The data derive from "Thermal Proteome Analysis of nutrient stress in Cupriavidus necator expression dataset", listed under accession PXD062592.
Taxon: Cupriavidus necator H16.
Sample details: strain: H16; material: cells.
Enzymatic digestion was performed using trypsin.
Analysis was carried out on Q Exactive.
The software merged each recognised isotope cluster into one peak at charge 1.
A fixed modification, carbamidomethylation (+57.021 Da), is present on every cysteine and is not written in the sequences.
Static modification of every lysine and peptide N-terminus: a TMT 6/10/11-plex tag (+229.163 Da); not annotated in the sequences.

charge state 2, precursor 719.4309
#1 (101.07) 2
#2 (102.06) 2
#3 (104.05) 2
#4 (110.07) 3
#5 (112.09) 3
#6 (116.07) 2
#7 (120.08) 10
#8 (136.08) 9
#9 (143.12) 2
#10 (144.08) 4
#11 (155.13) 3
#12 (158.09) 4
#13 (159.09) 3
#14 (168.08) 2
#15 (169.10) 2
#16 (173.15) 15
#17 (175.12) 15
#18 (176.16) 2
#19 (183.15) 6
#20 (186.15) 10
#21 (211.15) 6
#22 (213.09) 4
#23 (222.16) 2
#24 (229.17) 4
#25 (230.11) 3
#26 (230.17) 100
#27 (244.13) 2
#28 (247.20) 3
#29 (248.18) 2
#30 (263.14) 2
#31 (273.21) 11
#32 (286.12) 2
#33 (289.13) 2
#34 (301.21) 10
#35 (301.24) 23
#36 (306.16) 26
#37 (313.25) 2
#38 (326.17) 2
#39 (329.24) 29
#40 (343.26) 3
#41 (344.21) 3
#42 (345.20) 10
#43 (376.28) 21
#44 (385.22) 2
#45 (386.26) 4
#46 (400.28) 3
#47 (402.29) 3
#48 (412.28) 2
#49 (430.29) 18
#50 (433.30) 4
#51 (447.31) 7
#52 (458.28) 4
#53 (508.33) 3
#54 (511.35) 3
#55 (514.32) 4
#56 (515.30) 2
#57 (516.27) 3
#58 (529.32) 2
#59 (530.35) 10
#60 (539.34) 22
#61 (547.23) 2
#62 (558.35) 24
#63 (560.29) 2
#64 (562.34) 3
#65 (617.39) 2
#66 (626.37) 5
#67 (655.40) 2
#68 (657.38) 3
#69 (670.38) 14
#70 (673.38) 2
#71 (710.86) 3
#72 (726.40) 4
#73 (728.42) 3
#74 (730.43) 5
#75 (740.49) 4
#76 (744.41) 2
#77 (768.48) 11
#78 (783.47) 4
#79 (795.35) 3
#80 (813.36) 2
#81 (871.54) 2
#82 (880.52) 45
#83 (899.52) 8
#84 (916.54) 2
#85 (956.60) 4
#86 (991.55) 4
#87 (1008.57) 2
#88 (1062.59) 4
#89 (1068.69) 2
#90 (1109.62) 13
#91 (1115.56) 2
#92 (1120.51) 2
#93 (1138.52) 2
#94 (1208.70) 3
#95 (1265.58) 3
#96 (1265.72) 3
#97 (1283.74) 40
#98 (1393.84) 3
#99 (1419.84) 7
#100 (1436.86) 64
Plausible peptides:
1) VTQPLMYK (prob. 0.99)
Chemical formula: C61[13C]8H114N12[15N]2O16S
Calculated mass: 1436.8467 Da
Explained intensity: 48%
Bond coverage: 7 of 7
Measured neutral mass: 1436.847 Da
Specificity: one end was not made by the enzyme
Order not shown by the fragments: none
Matched peaks:
y1	376.28
y2	539.34
y3	670.38
y4	783.47
y5	880.52
y6	1008.57
y7	1109.62
b1	329.24
b2	430.29
b3	558.35
b4	655.40
b5	768.48
b6	899.52
b7	1062.59
y6-NH3	991.55
b2-H2O	412.28
a1	301.24
a2	402.29
a3	530.35
a5	740.49
a6	871.54
immonium Q	101.07
immonium M	104.05
immonium Y	136.08
intact tag	230.17